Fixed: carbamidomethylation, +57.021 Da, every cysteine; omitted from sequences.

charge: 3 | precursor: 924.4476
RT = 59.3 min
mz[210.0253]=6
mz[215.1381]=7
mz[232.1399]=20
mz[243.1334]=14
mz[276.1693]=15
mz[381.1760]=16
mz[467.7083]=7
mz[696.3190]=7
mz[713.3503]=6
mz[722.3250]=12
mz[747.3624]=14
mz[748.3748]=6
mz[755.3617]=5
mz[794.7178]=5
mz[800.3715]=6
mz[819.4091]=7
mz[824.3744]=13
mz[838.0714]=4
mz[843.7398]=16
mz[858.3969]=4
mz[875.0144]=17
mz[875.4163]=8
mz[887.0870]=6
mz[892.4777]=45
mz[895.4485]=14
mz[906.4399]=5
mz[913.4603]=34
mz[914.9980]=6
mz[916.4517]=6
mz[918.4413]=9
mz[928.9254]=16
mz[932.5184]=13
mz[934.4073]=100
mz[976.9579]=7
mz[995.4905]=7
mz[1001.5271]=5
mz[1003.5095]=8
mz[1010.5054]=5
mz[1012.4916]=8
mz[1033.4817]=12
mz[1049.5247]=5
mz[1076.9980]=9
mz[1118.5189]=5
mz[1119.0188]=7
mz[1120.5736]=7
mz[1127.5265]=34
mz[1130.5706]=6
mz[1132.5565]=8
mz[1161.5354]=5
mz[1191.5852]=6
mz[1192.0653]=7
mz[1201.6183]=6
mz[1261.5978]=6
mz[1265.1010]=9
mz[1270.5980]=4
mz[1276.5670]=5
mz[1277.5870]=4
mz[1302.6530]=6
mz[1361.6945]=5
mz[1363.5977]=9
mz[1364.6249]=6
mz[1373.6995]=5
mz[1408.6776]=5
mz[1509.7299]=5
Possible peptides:
1. IEFKTEADAEKTFEEKQGTEIDGR 0.99
Formula: C119H187N31O45
Precursor mass error: -3.2 ppm
From protein: Nucleolin (NCL, P19338)
Taxon: Homo sapiens
Neutral mass: 2770.321 Da
Residues the ladder does not order: I1-E2, D8-K11, G18-D22, G23-R24
Peaks accounted for: y2 232.1399 | y7 747.3624 | y8 875.4163 | y9 1003.5095 | y10 1132.5565 | y11 1261.5978 | y12 1408.6776 | y13 1509.7299 | y13++ 755.3617 | y17++ 976.9579 | y18++ 1012.4916 | y19++ 1076.9980 | y20++ 1127.5265 | y21++ 1191.5852 | y21+++ 794.7178 | y22++ 1265.1010 | y22+++ 843.7398 | b2 243.1334 | b6 748.3748 | b7 819.4091 | b22++ 1270.5980 | y8-NH3 858.3969 | y12-NH3++ 696.3190 | y20-H2O++ 1118.5189 | y20-NH3++ 1119.0188 | b8-H2O 916.4517 | a2 215.1381 | parent-H2O+++ 918.4413

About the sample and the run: The sample derives from Homo sapiens. Conditions of this sample: material: lung tissue; clinical group: adjacent non-malignant lung tissue; method: nanoLC-MS/MS, Q Exactive Plus, data-dependent, label-free. Fragmented by HCD.